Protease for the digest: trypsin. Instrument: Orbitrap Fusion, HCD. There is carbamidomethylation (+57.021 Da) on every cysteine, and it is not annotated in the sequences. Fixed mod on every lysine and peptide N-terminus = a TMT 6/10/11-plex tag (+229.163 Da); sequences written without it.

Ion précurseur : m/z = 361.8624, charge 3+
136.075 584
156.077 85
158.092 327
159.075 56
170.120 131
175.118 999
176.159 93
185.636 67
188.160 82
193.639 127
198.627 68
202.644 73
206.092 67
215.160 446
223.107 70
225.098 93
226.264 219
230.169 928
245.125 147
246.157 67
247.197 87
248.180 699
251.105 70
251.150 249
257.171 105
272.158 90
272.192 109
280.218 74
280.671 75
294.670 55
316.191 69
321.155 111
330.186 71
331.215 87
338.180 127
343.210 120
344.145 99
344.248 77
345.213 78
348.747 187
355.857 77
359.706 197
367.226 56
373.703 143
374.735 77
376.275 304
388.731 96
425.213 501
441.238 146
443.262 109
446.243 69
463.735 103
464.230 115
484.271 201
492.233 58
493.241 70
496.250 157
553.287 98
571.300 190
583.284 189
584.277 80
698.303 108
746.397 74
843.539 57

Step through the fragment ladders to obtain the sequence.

Taking the precursor at m/z 361.8624 with its charge of 3+, we get a neutral mass of 1082.565 Da.

y series, reading in from the C-terminus, initial value water plus a proton (19.018):
y1 175.118: +156.100 = R
y2 338.180: +163.062 = Y
y3 425.213: +87.033 = S
y4 496.250: +71.037 = A
y5 583.284: +87.034 = S
y6 698.303: +115.019 = D
What remains between the final y ion and the whole peptide (MH+)? 385.27 = R with the terminal +229.16

The peptide matched here is RDSASYR; its mass is calculated as 1082.567 Da.

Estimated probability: 0.99
Peak annotations:
175.118 → y1
230.169 → tag ion
136.075 → imm Y
425.213 → y3
158.092 → y1-NH3
251.150 → b2++
484.271 → b2-NH3
571.300 → b3-NH3
583.284 → y5
496.250 → y4
373.703 → b5++
193.639 → b1++
338.180 → y2
321.155 → y2-NH3
698.303 → y6
355.857 → prec-H2O+++
746.397 → b5
330.186 → b4++
159.075 → internal SA
294.670 → b3++